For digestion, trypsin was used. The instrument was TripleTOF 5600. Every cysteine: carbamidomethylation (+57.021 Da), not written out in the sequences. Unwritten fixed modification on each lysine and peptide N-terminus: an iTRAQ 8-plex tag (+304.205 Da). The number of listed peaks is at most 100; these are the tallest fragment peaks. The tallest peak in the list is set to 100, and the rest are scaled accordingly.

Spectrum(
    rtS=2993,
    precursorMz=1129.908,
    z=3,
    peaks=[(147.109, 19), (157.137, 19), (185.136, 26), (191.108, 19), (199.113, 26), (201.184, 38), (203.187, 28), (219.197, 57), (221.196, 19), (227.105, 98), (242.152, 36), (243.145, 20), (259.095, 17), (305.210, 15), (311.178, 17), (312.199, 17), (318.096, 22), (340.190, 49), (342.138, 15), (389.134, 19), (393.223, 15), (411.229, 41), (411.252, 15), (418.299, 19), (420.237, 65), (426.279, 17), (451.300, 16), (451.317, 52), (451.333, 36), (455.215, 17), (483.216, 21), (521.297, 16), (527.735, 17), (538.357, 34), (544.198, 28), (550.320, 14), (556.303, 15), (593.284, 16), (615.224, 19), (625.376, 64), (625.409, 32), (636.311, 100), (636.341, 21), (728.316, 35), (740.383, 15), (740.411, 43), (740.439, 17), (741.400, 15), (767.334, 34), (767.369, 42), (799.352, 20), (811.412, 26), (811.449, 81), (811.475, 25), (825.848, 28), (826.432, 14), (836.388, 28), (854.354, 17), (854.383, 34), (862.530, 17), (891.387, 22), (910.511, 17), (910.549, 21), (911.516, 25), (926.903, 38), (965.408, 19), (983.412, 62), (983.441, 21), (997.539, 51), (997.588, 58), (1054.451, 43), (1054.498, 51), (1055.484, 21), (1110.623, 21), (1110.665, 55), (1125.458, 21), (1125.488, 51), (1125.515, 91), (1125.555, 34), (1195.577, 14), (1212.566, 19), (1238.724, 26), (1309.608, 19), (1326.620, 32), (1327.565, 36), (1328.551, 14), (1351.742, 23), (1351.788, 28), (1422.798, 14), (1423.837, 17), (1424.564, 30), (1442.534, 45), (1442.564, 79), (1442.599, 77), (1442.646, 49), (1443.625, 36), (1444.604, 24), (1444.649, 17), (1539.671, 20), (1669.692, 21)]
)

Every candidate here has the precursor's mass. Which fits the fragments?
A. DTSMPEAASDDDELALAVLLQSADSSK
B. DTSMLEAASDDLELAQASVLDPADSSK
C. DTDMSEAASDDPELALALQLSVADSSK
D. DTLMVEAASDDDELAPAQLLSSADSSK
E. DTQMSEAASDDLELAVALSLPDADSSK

C
Ion matches (b and y): 11 for A, 7 for B, 21 for C, 7 for D and 8 for E.

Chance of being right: 0.99
Peak assignments: 305.210 cleaved tag | 318.096 int. SDD | 340.190 int. PEL | 420.237 b1 | 451.317 y1 | 455.215 int. DPEL | 521.297 b2 | 538.357 y2 | 625.376 y3 | 636.311 b3 | 740.411 y4 | 767.369 b4 | 811.449 y5 | 836.388 b5-H2O | 854.383 b5 | 910.511 y6 | 965.408 b6-H2O | 983.441 b6 | 997.539 y7 | 1054.451 b7 | 1110.623 y8 | 1125.515 b8 | 1327.565 b10 | 1351.788 y10 | 1422.798 y11 | 1424.564 b11-H2O | 1442.599 b11 | 1539.671 b12